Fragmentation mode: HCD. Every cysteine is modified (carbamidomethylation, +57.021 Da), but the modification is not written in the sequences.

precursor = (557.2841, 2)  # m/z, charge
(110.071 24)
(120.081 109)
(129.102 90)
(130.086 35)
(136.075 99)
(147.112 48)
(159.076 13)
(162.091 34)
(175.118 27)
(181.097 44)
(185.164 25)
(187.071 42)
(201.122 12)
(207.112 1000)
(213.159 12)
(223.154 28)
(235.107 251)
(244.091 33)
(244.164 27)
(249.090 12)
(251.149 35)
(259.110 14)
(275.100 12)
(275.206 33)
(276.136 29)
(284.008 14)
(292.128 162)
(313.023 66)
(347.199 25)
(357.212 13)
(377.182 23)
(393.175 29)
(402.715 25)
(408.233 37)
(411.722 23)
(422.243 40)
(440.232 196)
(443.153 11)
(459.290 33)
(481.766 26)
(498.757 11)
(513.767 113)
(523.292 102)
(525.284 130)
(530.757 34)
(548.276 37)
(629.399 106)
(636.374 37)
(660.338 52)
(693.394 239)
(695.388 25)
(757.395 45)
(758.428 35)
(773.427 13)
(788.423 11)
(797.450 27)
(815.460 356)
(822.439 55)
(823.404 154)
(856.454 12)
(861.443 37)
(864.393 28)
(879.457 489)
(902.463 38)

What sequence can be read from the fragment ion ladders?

Converting the precursor at m/z 557.2841 (2+) to neutral mass gives 1112.554 Da.

y series from the C-terminal end, starting value H2O + H+ (19.018):
y1 147.112: +128.094 = K
y2 275.206: +128.094 = K
y3 422.243: +147.037 = M(+15.99)
y4 523.292: +101.049 = T
y5 636.374: +113.082 = L/I
y6 693.394: +57.020 = G
y7 822.439: +129.045 = E
y8 879.457: +57.018 = G
Subtract the last y ion from the whole peptide (MH+): 234.10 = perhaps A + Y, or F + S, or H + P (order unknown)

The b ions, taken from the N-terminus, build up from a proton (1.007):
b2 235.107: +234.100 = perhaps A + Y, or F + S, or H + P (order unknown)
b3 292.128: +57.021 = G

Combined: {234.100}GEGLTM[+15.9949]KK. These steps give only the mass of each gap. Mass does not tell L from I, so L stands for either.

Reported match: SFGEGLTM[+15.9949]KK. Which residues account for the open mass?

- SF: calculated 234.100, observed 234.100
Peptide mass: 1112.554 Da (calculated).

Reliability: high
Matched peaks:
  120.081 imm. F
  129.102 y1-H2O
  130.086 y1-NH3
  147.112 y1
  159.076 int(GE-CO)
  187.071 int(GE)
  207.112 a2
  235.107 b2
  244.091 int(GEG)
  249.090 int(TM[+15.9949])
  275.206 y2
  276.136 int(M[+15.9949]K)
  292.128 b3
  347.199 y6^2
  377.182 int(TM[+15.9949]K)
  402.715 y7-H2O^2
  408.233 y8-CH4SO^2
  411.722 y7^2
  422.243 y3
  440.232 y8^2
  459.290 y4-CH4SO
  481.766 y9-CH4SO^2
  513.767 y9^2
  523.292 y4
  525.284 precursor-CH4SO^2
  548.276 precursor-H2O^2
  629.399 y6-CH4SO
  636.374 y5
  693.394 y6
  815.460 y8-CH4SO
  822.439 y7
  861.443 y8-H2O
  879.457 y8